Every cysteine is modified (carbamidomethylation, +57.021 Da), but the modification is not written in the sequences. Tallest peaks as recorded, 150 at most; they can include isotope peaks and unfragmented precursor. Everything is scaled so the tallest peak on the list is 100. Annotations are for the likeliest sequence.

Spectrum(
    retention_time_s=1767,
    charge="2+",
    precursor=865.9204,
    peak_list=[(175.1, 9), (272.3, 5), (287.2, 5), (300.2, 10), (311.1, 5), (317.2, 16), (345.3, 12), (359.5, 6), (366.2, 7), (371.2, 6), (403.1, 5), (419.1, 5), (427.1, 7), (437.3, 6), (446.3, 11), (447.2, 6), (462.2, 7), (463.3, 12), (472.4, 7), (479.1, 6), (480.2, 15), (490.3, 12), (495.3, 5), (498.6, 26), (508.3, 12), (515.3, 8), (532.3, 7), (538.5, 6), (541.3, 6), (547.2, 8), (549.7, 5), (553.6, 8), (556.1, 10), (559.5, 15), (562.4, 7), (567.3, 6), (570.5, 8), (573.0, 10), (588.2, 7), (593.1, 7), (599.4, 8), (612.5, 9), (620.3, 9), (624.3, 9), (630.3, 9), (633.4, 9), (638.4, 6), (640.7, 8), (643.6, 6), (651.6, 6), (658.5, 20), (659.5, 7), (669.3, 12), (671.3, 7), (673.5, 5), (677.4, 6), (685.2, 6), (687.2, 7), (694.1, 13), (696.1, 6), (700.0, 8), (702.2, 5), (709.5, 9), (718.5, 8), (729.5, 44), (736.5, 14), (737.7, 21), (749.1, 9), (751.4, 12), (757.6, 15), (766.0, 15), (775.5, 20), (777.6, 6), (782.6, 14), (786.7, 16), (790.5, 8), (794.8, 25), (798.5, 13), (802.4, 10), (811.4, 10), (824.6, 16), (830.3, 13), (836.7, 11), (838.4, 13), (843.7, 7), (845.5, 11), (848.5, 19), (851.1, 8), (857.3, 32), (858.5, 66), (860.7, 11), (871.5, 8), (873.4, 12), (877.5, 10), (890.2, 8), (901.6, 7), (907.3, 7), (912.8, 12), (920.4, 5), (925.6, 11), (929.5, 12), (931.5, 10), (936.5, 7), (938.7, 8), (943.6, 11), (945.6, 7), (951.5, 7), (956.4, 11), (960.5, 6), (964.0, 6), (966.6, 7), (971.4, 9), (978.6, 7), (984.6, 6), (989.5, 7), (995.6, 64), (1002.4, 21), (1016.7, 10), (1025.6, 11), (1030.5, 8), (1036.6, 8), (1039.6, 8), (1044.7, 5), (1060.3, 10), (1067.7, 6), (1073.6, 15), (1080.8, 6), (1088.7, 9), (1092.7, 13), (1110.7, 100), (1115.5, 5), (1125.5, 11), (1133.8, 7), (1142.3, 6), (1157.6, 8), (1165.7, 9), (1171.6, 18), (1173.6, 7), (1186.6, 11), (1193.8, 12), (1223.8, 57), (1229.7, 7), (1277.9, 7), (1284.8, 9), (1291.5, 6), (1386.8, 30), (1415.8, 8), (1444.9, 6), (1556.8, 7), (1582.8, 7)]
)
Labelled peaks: 175.1 = y1, 300.2 = y3-NH3, 317.2 = y3 or a4, 345.3 = b4, 480.2 = a5, 490.3 = b5-H2O, 498.6 = y9++, 508.3 = b5, 612.5 = y11++, 694.1 = y12++, 729.5 = y7, 736.5 = b7, 857.3 = p-H2O++, 858.5 = y8, 873.4 = b8, 978.6 = y9-NH3, 984.6 = b9-H2O, 995.6 = y9, 1002.4 = b9, 1110.7 = y10, 1223.8 = y11, 1386.8 = y12, 1556.8 = b15
Best candidate: AADSYLDHEGVIE(+14.02)AAR, unlikely; alternatively AADSYLDHE(+14.02)GVIEAAR, unlikely
Observed mass: 1729.826 Da

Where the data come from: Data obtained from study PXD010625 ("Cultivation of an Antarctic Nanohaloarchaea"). Experimental condition: run type: fraction series; organism: Candidatus Nanohaloarchaeum antarcticus with Halorubrum lacusprofundi (enrichment co-culture); material: cells (whole cell protein extract); extract: SDS-PAGE gel slice, in-gel trypsin digest; fraction: gel slice 95-175 kDa. Proteins were proteolysed with trypsin. MS instrument: Orbitrap Fusion Lumos. Fragments were measured at unit resolution, so match them within 0.5 m/z.